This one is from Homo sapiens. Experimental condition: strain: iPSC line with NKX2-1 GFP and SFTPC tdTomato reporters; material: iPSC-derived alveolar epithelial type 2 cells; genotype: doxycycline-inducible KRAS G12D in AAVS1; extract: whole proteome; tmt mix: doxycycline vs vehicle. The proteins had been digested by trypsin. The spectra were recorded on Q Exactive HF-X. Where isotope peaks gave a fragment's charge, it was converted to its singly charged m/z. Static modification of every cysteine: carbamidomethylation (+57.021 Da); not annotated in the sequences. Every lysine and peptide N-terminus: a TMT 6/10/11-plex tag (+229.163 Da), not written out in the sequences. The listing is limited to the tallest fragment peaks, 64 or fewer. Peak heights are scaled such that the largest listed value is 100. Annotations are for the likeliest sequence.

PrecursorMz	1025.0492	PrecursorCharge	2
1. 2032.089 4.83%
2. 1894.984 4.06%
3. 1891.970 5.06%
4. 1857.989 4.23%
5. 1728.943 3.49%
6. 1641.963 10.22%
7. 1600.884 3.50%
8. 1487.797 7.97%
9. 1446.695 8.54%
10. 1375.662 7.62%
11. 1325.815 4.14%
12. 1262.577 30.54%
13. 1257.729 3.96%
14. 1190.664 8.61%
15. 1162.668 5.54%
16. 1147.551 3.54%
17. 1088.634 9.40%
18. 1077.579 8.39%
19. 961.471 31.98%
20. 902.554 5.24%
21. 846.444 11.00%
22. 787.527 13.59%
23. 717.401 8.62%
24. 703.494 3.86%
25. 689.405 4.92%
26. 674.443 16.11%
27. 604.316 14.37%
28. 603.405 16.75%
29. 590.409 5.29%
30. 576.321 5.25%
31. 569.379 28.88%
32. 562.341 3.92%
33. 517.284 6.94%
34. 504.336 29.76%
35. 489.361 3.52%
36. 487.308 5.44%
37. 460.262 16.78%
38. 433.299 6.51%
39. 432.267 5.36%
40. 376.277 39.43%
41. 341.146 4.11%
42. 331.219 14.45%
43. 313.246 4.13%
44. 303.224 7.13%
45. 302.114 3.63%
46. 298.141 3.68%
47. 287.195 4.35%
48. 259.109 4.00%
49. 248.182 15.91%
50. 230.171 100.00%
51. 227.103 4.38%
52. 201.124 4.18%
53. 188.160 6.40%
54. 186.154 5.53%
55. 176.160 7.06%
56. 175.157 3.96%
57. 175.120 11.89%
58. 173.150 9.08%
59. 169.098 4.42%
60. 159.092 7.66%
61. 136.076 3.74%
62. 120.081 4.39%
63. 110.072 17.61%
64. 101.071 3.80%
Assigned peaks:
- y(1), 376.277
- y(2), 504.336
- y(3), 603.405
- y(4), 674.443
- y(5), 787.527
- y(6), 902.554
- y(7), 1088.634
- b(1), 331.219
- b(2), 460.262
- b(3), 517.284
- b(4), 604.316
- b(5), 717.401
- b(6), 846.444
- b(7), 961.471
- b(8), 1147.551
- b(9), 1262.577
- b(10), 1375.662
- b(11), 1446.695
- y(2)-NH3, 487.308
- a(1), 303.224
- a(2), 432.267
- a(4), 576.321
- a(5), 689.405
- int(SL), 201.124
- int(DW), 302.114
- Imm-Q, 101.071
- Imm-W, 159.092
- whole tag, 230.171
Peptide candidates:
* TEGSLEDWDIAVQK	99%
Modifications: only the fixed ones
Precursor mass error: +0.3 ppm
Matched intensity: 64%
Bond coverage: 13 of 13
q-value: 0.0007
Source protein: Spliceosome associated factor 3, U4/U6 recycling protein (SART3, Q15020)
Neutral mass: 2048.084 Da